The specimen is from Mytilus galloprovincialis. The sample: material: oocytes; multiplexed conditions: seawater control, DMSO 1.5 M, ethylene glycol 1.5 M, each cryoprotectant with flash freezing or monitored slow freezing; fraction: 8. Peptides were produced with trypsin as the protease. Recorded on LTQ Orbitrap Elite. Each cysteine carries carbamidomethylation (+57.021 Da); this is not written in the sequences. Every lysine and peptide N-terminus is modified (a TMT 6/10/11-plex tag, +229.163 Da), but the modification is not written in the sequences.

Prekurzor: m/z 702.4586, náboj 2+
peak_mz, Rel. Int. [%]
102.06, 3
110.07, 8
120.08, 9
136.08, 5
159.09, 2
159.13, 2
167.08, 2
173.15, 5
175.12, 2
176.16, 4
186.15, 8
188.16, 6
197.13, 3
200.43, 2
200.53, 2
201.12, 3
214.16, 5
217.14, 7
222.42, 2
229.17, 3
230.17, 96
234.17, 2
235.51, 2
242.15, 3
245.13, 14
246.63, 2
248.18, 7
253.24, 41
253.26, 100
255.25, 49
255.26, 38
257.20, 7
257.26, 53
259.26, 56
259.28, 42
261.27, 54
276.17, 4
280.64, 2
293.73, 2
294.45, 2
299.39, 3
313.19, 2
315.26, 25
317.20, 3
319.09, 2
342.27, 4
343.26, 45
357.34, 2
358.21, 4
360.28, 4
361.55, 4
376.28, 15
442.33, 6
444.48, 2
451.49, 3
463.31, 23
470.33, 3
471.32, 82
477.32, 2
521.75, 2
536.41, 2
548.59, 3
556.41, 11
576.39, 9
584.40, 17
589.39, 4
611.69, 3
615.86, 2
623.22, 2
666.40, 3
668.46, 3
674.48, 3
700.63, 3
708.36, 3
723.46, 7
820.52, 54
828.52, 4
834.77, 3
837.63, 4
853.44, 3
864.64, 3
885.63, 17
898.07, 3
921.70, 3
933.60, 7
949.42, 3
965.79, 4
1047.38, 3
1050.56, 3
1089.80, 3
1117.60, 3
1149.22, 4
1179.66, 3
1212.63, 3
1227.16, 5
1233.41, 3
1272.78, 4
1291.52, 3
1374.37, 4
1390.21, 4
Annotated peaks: 120.08 -> imm(F), 230.17 -> cleaved tag, 315.26 -> a1+, 343.26 -> b1+, 358.21 -> IPF internal, 376.28 -> y1+, 463.31 -> y2+, 471.32 -> b2+, 556.41 -> a3+, 576.39 -> y3+, 584.40 -> b3+, 723.46 -> y4+, 820.52 -> y5+, 828.52 -> b5+, 933.60 -> y6+
Best candidate: IQIPFISK, 0.99
Modifications: only the fixed ones
Precursor error: +5.2 ppm
Backbone bonds with an ion: 7 of 7
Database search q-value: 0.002
Source protein: COP9 signalosome complex subunit 2 (MGAL_10B030826, A0A8B6E2A8)
Protein positions: 352-359
Observed mass: 1402.903 Da